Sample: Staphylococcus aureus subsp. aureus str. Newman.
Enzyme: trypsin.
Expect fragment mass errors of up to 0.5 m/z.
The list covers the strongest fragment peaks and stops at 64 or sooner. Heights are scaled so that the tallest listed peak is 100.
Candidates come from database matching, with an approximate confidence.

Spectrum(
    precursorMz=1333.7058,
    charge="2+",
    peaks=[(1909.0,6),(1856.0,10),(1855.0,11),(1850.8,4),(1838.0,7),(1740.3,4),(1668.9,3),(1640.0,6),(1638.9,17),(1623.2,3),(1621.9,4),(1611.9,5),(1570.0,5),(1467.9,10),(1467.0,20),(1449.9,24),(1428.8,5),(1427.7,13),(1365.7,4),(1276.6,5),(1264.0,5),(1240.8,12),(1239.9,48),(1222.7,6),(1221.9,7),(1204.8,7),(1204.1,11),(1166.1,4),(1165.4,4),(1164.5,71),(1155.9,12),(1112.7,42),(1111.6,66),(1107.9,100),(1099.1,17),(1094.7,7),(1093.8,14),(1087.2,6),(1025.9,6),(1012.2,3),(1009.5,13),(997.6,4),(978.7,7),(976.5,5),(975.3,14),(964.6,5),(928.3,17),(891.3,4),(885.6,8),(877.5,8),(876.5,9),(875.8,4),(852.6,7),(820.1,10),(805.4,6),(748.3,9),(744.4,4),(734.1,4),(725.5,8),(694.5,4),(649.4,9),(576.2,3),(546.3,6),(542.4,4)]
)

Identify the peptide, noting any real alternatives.
(-17.03)-QIDIPVYSEGDQVKPQQIVTNALK (99%)

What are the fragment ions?
y5 = 546.3, b6 = 649.4, y13^2 = 734.1, y15^2 = 820.1, y17^2 = 928.3, y9-NH3 = 997.6, y18^2 = 1009.5, y20^2 = 1107.9, y10 = 1111.6, y10 M+1 = 1112.7, y21^2 = 1164.5, b22^2 = 1204.1, y11 = 1239.9, y11 M+1 = 1240.8, b13 = 1427.7, b13 M+1 = 1428.8, y13-NH3 = 1449.9, y13 = 1467.0, y13 M+1 = 1467.9, y15-NH3 = 1621.9, y15 = 1638.9, y15 M+1 = 1640.0, y17-NH3 = 1838.0, y17 = 1855.0, y17 M+1 = 1856.0, b17 = 1909.0

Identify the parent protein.
Signal recognition particle protein (ffh, A0A0H3K7R7), residues 155 to 178.